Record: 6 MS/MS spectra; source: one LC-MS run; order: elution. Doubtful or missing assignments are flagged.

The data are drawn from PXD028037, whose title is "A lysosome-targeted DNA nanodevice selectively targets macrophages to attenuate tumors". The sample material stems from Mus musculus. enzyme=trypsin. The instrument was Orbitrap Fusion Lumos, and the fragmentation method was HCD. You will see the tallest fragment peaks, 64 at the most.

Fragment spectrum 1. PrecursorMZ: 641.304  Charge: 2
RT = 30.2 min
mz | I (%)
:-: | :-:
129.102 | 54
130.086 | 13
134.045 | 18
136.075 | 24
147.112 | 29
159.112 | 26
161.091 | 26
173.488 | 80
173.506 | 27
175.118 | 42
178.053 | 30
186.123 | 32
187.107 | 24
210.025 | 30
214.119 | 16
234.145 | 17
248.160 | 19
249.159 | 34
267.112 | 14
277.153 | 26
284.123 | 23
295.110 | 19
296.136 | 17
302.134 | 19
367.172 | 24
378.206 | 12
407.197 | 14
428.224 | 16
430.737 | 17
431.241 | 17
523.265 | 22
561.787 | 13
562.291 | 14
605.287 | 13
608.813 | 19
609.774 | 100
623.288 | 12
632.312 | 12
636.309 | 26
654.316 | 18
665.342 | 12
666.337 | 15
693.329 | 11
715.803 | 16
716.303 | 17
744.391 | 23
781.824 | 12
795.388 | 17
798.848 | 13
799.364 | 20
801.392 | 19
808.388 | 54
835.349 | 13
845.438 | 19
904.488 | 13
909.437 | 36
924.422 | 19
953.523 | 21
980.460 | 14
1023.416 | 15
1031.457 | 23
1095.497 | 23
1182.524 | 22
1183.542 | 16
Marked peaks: 147.112 = y1 +K, 248.160 = y2 +T, 808.388 = y7, 909.437 = y8 +T, 980.460 = y9 +A, 1095.497 = y10 +D, 1182.524 = y11 +S, 187.107 = b2 +VS, 302.134 = b3 +D, 129.102 = y1-H2O, 130.086 = y1-NH3, 605.287 = y5-H2O, 744.391 = y7-CH4SO, 845.438 = y8-CH4SO, 284.123 = b3-H2O, 159.112 = a2
Peptide: VSDATGQM[Oxidation]N[Deamidated]LTK
Probability correct: 90%
Not ruled out: VSDATGQ[Deamidated]M[Oxidation]NLTK 10%
The fragments leave the site open.
Mods: oxidation on M8 and deamidation on N9
Order not shown by the fragments: G6-L10

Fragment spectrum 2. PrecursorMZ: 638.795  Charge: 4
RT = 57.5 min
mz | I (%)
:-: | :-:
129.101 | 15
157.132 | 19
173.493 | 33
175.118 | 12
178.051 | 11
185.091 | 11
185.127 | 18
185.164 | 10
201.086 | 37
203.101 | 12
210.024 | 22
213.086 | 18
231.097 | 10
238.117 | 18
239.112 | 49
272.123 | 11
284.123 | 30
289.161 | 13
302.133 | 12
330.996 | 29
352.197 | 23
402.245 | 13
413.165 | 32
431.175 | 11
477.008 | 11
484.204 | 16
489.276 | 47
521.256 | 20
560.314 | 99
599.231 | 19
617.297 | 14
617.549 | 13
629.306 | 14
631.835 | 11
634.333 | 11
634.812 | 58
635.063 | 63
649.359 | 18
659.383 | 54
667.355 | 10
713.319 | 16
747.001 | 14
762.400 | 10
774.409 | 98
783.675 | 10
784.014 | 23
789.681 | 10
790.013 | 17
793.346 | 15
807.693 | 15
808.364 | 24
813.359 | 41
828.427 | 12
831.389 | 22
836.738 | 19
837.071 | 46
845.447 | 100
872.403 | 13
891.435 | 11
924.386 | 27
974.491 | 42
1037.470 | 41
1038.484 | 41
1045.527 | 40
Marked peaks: 521.256 = y5, 634.333 = y6 +L, 762.400 = y7 +Q, 891.435 = y8 +E, 872.403 = y14(2+), 789.681 = y19(3+), 813.359 = y20(3+) +A, 185.127 = b2 +LA, 129.101 = y1-H2O, 157.132 = a2, 790.013 = y19(3+) 13C
Peptide: LAETHQQEC[Carbamidomethyl]C[Carbamidomethyl]QKFEQLSESAK selected as M+1
Probability correct: 70%

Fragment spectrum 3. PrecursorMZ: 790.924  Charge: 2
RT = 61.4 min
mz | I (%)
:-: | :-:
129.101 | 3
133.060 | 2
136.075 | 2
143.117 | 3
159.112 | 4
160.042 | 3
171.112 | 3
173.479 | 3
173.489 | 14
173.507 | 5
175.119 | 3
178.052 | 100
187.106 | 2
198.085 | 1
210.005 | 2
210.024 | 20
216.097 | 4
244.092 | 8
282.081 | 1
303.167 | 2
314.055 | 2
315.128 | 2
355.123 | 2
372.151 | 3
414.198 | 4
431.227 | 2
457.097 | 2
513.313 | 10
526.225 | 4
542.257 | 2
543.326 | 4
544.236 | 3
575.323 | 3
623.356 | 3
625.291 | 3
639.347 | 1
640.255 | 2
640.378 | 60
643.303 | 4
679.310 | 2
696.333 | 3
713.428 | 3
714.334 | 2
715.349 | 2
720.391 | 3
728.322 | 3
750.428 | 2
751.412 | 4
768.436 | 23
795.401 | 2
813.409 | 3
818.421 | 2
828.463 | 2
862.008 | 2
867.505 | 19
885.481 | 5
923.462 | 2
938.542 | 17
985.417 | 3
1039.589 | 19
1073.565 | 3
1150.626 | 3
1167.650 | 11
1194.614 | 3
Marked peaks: 175.119 = y1 +R, 543.326 = y5, 640.378 = y6 +P, 768.436 = y7 +Q, 867.505 = y8 +V, 938.542 = y9 +A, 1039.589 = y10 +T, 1167.650 = y11 +Q, 171.112 = b2 +AV, 414.198 = b4 +N[Deamidated]Q, 542.257 = b5 +Q, 643.303 = b6 +T, 714.334 = b7 +A, 813.409 = b8 +V, 623.356 = y6-NH3, 750.428 = y7-H2O, 751.412 = y7-NH3, 1150.626 = y11-NH3, 575.323 = y11-H2O(2+), 639.347 = y12-H2O(2+), 625.291 = b6-H2O, 696.333 = b7-H2O, 795.401 = b8-H2O, 923.462 = b9-H2O, 143.117 = a2, 216.097 = N[Deamidated]Q-CO internal, 244.092 = N[Deamidated]Q internal, 372.151 = N[Deamidated]QQ internal
Peptide: AVN[Deamidated]QQTAVQPPATVR
Probability correct: 95%
Mods: deamidation on N3
Order not shown by the fragments: A1-V2, N3-Q4, P11-V14

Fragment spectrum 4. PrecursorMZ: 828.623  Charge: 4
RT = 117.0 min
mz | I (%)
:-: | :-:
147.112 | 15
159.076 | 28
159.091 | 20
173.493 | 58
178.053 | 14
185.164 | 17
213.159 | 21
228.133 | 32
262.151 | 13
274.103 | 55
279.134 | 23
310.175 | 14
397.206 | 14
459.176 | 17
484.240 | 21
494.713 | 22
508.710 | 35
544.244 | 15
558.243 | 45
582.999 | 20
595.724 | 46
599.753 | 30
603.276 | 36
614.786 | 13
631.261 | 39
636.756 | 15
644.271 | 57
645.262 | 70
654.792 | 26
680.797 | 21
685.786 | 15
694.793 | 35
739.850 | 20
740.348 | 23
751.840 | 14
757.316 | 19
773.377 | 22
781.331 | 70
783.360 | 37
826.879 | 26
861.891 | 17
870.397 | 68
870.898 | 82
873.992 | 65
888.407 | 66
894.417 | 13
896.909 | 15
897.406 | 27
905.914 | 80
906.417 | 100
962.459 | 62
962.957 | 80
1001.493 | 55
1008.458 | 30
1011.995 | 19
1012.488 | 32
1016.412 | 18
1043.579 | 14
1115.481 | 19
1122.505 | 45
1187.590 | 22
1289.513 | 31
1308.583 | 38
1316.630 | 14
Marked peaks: 147.112 = y1 +K, 310.175 = y2 +Y, 397.206 = y3 +S, 484.240 = y4 +S, 644.271 = y5 +C[Carbamidomethyl], 781.331 = y6 +H, 894.417 = y7 +I, 1008.458 = y8 +N, 1122.505 = y9 +N, 1308.583 = y10 +W, 654.792 = y10(2+), 739.850 = y12(2+) +GL, 783.360 = y13(2+) +S, 826.879 = y14(2+) +S, 870.397 = y15(2+) +S, 905.914 = y16(2+) +A, 962.459 = y17(2+) +L, 1011.995 = y18(2+) +V, 159.076 = b2 +TG, 274.103 = b3 +D, 595.724 = b11(2+), 1289.513 = b12 +V, 645.262 = b12(2+), 694.793 = b13(2+) +V, 861.891 = y15-NH3(2+), 896.909 = y16-H2O(2+), 897.406 = y16-NH3(2+), 685.786 = b13-H2O(2+), 185.164 = VL-CO internal, 213.159 = VL internal, 228.133 = NI internal, 159.091 = W immonium, 740.348 = y12(2+) 13C, 870.898 = y15(2+) 13C, 906.417 = y16(2+) 13C, 962.957 = y17(2+) 13C, 1012.488 = y18(2+) 13C
Peptide: TGDPSGERN[Deamidated]DC[Carbamidomethyl]VVLASSSGLWNNIHC[Carbamidomethyl]SSYK
Probability correct: 85%
Mods: deamidation on N9, carbamidomethylation on C11 and carbamidomethylation on C26
Order not shown by the fragments: T1-G2, P4-C11, G19-L20

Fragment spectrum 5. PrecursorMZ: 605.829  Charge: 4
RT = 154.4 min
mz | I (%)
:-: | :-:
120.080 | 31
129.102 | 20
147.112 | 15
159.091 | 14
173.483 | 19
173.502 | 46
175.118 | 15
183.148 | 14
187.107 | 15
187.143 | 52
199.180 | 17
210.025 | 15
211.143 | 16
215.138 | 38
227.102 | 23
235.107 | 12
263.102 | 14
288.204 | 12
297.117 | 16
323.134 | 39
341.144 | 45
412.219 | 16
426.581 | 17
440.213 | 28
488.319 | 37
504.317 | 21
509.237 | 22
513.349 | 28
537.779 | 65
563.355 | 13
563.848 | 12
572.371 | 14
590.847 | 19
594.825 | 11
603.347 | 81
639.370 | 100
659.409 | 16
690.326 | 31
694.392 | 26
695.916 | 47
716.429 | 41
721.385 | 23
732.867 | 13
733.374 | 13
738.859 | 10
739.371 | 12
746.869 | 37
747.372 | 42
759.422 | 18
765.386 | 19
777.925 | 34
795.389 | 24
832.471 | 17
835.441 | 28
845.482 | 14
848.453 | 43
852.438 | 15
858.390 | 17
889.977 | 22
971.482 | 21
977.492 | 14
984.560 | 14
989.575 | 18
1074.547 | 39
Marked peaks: 175.118 = y1 +R, 288.204 = y2 +I, 488.319 = y4 +SL, 603.347 = y5 +D, 716.429 = y6 +I, 690.326 = b12(2+), 746.869 = b13(2+) +L, 795.389 = b14(2+) +P, 747.372 = b13(2+) 13C
Peptide: AEQEHLKIEEGDLPLIDSLIR selected as M+2
Probability correct: 90%
Mods: none
Order not shown by the fragments: A1-D12, S18-L19

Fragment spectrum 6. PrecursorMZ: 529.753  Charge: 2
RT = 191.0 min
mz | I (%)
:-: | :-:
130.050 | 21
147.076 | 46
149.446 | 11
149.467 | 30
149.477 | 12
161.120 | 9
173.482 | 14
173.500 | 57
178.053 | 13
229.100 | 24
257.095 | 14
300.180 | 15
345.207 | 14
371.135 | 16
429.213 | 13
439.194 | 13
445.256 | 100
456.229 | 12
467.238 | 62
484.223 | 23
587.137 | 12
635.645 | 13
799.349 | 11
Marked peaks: 147.076 = y1 +Q, 257.095 = b2 +C[Pyro-carbamidomethyl]L, 371.135 = b3 +N, 484.223 = b4 +I, 799.349 = b6 +EW, 130.050 = y1-NH3, 429.213 = y3-NH3, 229.100 = a2, 456.229 = a4
Peptide: C[Pyro-carbamidomethyl]LNIEWIQ
Probability correct: 75%